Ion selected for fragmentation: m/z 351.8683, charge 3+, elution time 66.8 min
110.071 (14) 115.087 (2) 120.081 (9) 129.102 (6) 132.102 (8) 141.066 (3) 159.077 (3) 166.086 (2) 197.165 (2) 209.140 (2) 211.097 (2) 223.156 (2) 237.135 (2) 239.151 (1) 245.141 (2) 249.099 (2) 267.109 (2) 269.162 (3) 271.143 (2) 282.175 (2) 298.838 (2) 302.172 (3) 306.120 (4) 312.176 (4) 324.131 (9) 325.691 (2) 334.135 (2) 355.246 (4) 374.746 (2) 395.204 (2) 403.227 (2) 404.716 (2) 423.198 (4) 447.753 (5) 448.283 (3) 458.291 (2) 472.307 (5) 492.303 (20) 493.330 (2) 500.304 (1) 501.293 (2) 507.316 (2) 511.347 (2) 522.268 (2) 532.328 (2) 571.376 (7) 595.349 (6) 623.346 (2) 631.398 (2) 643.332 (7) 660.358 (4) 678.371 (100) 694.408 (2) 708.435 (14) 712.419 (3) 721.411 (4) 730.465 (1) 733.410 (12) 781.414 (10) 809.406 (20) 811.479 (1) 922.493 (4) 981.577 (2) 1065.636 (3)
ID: GEHVVRMLL (prob. 99%)
Modifications: none
Elemental formula: C46H80N14O12S
Mass error: +2.8 ppm
Explained intensity: 61%
Cleavages seen: 6 of 8
Organism: Homo sapiens
Observed mass: 1052.583 Da
Fragment assignments: {"b6+": 678.371, "b7+": 809.406, "internal HVVR": 492.303, "Imm-H": 110.071, "a7+": 781.414, "b3+": 324.131, "y1+": 132.102, "internal VVR": 355.246, "b6-H2O+": 660.358, "b4+": 423.198, "b8+": 922.493, "b3-H2O+": 306.120, "a2+": 159.077, "a4+": 395.204, "internal HV": 237.135, "internal EH-H2O": 249.099, "y4+": 532.328, "b5+": 522.268, "y5+": 631.398, "internal HV-CO": 209.140, "internal EH": 267.109, "y6+": 730.465, "internal VRML": 500.304}

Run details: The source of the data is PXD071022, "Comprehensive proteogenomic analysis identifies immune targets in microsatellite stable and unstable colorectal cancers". The sample under study is from Homo sapiens. Sample conditions: material: primary tumor tissue (large intestine); clinical group: colorectal adenocarcinoma; extract: HLA class I peptides (W6/32 immunoprecipitation). The spectra come from peptides that were not subjected to protease digestion. The instrument used was Orbitrap Ascend.